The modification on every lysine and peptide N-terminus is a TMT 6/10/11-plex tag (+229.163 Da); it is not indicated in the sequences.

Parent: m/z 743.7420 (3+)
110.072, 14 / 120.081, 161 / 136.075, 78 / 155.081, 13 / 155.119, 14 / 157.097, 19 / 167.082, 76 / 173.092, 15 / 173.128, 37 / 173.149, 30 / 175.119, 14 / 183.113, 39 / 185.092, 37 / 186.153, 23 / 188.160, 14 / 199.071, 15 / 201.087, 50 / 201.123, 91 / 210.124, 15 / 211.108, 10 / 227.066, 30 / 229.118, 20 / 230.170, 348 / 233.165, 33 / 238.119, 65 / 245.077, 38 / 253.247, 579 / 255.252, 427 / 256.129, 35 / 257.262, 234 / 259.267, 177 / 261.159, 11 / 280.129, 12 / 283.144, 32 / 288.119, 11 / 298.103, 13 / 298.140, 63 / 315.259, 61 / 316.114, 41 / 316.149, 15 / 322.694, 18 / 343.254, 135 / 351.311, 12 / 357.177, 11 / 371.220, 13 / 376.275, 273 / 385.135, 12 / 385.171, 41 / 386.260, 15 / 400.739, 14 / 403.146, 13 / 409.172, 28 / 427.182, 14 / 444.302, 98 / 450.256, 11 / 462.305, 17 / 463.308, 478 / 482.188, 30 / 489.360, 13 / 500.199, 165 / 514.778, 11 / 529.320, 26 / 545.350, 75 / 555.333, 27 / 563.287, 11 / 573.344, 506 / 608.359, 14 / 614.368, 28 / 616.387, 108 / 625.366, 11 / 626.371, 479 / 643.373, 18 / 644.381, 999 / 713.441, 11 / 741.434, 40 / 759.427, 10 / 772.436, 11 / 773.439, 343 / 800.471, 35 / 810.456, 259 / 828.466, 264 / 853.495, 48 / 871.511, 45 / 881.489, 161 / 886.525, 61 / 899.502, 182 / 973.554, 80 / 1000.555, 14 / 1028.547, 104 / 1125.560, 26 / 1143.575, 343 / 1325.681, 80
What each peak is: 120.081: imm F | 136.075: imm Y | 157.097: int. PS-CO | 167.082: int. PS-H2O | 173.092: int. EA-CO | 173.128: int. LS-CO | 183.113: int. LS-H2O | 185.092: int. PS | 201.087: int. EA | 201.123: int. LS | 227.066: int. ED-H2O | 229.118: int. DL | 230.170: tag ion | 233.165: int. LF-CO | 238.119: int. APS-H2O | 245.077: int. ED | 256.129: int. APS | 261.159: int. LF | 280.129: int. EAP-H2O | 288.119: int. SAE | 298.103: int. AED-H2O | 298.140: int. EAP | 315.259: a1 | 316.114: int. AED | 316.149: int. DLS | 343.254: b1 | 376.275: y1 | 385.171: int. EAPS | 403.146: int. SAED | 444.302: b2 | 463.308: y2 | 500.199: int. PSAED | 545.350: a3 | 555.333: b3-H2O | 573.344: b3 | 608.359: y3-H2O | 616.387: a4 | 626.371: y3 | 644.381: b4 | 713.441: a5 | 741.434: b5 | 773.439: y4 | 800.471: a6 | 810.456: b6-H2O | 828.466: b6 | 871.511: a7 | 881.489: b7-H2O | 886.525: y5 | 899.502: b7 | 973.554: y6 | 1000.555: a8 | 1028.547: b8 | 1125.560: b9-H2O | 1143.575: b9 | 1325.681: b11-H2O
Peptide call: ITEAPSAEDLSLFYSK 99%
Calculated mass: 2228.1982 Da
Mass error: +2.7 ppm
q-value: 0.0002
Source protein: acylaminoacyl-peptidase (KIW84_063256, A0A9D5A9E3)
Position in protein: 730-745
Residues whose order the peaks leave open: none

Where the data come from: Derived from Lathyrus oleraceus subsp. oleraceus. Digestion: trypsin. Instrument | Q Exactive.